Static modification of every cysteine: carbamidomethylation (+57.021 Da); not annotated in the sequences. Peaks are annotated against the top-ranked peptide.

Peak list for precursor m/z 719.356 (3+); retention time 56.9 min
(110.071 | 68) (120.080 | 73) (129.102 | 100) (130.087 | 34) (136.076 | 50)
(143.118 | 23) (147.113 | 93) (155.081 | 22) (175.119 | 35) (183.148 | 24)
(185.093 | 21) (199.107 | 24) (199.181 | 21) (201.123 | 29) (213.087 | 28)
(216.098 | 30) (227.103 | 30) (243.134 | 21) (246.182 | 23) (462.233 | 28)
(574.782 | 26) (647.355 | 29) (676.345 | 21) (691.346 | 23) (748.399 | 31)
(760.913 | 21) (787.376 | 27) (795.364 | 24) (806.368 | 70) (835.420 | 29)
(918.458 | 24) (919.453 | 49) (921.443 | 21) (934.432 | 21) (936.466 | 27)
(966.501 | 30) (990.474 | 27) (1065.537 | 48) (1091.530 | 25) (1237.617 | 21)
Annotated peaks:
ion	m/z
y1	147.113
y3	462.233
y6	806.368
y7	919.453
y8	990.474
y9	1091.530
b5	647.355
b6	748.399
b7	835.420
b8	936.466
b9	1065.537
b11	1237.617
y1-H2O	129.102
y1-NH3	130.087
b8-H2O	918.458
b10-H2O++	574.782
internal-TN	216.098
internal-LE	243.134
imm. F	120.080
Likeliest peptide: RTFLETSTETALTNEWEK [very high, 99%]
Modifications: none; Formula: C94H146N24O34; Matched intensity: 57%; Backbone bonds with an ion: 10 of 17; Source protein: Band 4.1-like protein 3 (Epb41l3, Q9WV92); Taxon: Mus musculus; Neutral mass: 2155.046 Da; Order not shown by the fragments: R1-E5, T13-E15, W16-E17

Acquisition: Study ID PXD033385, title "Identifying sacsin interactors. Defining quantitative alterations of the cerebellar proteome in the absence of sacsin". Species in the dataset: Homo sapiens and Mus musculus. Sample details: strain: C57BL/6; material: cerebellum; genotype: Sacs knockout; extract: whole tissue lysate (8 M urea); method: Orbitrap Exploris 480. Proteins were cut into peptides with trypsin. Fragmentation by HCD.